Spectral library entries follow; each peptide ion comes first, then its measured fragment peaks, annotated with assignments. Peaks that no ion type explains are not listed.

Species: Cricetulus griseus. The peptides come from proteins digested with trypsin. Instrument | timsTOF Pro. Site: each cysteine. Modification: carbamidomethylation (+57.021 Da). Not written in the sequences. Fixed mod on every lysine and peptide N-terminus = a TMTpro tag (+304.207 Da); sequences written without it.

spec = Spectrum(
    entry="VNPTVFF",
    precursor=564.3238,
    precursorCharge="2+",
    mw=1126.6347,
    mass_to_charge=[120.082,166.087,313.149,376.285,404.284,490.323,518.324,698.412,716.423,787.495,797.480,815.494],
    relInt=[100.0,3.1,1.3,3.3,13.7,3.5,47.9,22.0,12.7,1.6,2.4,4.5],
    ann=["imm(F)","y1","y2","a1","b1","a2","b2","b4-H2O","b4","a5","b5-H2O","b5"]
)
Probability correct: 0.95

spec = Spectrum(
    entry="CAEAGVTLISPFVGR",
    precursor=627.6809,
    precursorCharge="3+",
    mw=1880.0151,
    mass_to_charge=[120.081,231.131,465.239,536.282,575.326,662.354,665.322,736.360,775.449,793.379,892.441,989.572],
    relInt=[100.0,29.0,27.8,14.4,33.9,70.4,84.7,26.3,72.2,75.0,14.1,12.7],
    ann=["imm(F)","y4-NH3++","b1","b2","y5","y6","b3","b4","y7","b5","b6","y9"]
)
Probability correct: 0.99

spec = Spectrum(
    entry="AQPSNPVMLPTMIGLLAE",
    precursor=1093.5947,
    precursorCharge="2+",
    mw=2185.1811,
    mass_to_charge=[148.063,169.133,171.113,181.098,197.127,199.109,330.150,443.232,504.309,613.337,802.436,944.512,998.559,1057.595,1111.595,1129.598,1242.686,1422.774,1440.790,1553.810,1571.836,1684.908,1723.912,1741.930],
    relInt=[4.8,22.7,12.4,15.7,10.2,12.4,3.4,5.9,8.6,19.2,22.2,17.8,16.6,4.2,4.0,68.3,100.0,12.0,17.8,26.1,11.1,18.6,4.4,25.5],
    ann=["y1","int(PV-CO)","int(IG)","int(PT-H2O)","int(PV)","int(PT)","int(PTM)","int(MLPT)","b2","int(PTMIGL)","b5","y9","b7","y10","b8-H2O","b8","b9","b11-H2O","b11","b12-H2O","b12","b13","b14-H2O","b14"]
)
Probability correct: 0.99